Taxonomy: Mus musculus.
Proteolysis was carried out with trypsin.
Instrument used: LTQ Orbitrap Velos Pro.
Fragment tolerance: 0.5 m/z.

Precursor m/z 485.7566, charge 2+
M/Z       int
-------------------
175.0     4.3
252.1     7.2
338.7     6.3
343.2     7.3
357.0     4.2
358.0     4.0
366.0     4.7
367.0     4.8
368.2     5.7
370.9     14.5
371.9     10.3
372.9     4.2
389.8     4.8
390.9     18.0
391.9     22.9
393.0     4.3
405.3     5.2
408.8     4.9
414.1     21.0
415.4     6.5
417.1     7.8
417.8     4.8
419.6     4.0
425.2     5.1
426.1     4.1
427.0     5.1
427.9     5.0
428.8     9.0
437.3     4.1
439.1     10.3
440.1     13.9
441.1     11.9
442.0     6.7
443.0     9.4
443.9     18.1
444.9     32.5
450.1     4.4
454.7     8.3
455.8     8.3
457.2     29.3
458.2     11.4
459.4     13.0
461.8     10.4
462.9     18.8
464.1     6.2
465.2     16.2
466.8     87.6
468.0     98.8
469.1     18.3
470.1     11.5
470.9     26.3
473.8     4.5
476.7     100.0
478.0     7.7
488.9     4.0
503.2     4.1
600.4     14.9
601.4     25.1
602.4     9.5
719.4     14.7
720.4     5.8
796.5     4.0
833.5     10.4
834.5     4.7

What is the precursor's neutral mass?
The m/z less the proton mass (1.00728), all multiplied by 2, is 969.499 Da.

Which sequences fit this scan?
HNSEISKR 0.90

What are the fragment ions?
175.0 (y(1)), 252.1 (b(2)), 450.1 (b(4)-H2O), 468.0 (b(4)), 469.1 (b(4) iso1), 476.7 (prec-H2O 2+), 503.2 (y(4)), 719.4 (y(6)), 720.4 (y(6) iso1), 796.5 (b(7)), 833.5 (y(7)), 834.5 (y(7) iso1)

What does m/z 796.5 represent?
Assignment for m/z 796.5: b(7), i.e. the first 7 residues (HNSEISK), charge 1+.